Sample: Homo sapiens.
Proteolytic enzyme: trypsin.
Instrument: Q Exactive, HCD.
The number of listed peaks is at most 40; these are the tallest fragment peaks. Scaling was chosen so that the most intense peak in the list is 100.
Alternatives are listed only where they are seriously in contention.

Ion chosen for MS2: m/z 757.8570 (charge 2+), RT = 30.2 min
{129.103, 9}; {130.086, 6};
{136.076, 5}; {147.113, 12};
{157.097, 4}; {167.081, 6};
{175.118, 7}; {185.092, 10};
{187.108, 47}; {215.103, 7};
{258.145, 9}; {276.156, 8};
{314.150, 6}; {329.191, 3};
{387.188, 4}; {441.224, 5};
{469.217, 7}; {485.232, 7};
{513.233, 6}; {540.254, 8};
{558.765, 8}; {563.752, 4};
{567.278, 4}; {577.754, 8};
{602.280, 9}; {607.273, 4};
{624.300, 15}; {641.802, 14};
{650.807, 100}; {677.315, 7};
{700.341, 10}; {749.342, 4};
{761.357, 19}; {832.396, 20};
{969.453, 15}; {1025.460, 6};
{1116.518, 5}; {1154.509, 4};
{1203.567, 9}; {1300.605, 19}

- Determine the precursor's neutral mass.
  The calculation (m/z − 1.00728) × 2 returns 1513.699 Da.

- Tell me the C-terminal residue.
  K, lysine.

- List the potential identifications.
  #1 DVPSFHAHGYQEK: 0.99

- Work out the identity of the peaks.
  y1 147.113
y2 276.156
y4 567.278
y5 624.300
y6 761.357
y7 832.396
y8 969.453
y8(2+) 485.232
y9 1116.518
y9(2+) 558.765
y10(2+) 602.280
y11 1300.605
y11(2+) 650.807
y12(2+) 700.341
b2 215.103
y1-18 129.103
y1-17 130.086
y2-18 258.145
y3-17 387.188
y5-17 607.273
y11-18(2+) 641.802
a2 187.108
precursor-17(2+) 749.342
int(PS-28) 157.097
int(PS-18) 167.081
int(PS) 185.092
int(PSFH) 469.217
int(PSFHA) 540.254
int(PSFHAH) 677.315
Imm-Y 136.076

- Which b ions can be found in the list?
  b2.

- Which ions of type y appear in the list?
  y1, y2, y4, y5, y6, y7, y8, y9, y10, y11 and y12.

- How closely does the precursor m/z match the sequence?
  Expected m/z 757.8548; deviation +2.9 ppm.